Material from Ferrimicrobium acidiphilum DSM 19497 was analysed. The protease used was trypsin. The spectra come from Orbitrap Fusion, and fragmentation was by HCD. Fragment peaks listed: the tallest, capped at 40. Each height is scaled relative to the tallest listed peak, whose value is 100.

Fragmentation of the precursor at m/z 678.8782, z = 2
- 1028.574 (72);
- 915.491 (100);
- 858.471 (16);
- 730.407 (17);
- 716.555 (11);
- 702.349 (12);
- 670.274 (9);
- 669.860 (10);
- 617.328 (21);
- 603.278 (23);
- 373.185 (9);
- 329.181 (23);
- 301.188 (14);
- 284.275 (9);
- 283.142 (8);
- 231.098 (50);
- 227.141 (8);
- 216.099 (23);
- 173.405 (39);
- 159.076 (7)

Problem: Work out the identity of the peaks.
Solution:
y5+: 617.33
y6+: 730.41
y7+: 858.47
y8+: 915.49
y9+: 1028.57
b2+: 159.08
b3+: 216.10
b4+: 329.18
a4+: 301.19

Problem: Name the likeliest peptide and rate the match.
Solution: SAGLLGQIAEELR
Est. probability: 99%
Also possible: nothing close

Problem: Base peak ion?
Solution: That peak, m/z 915.491, is y8+: the last 8 residues (GQIAEELR), charge 1+.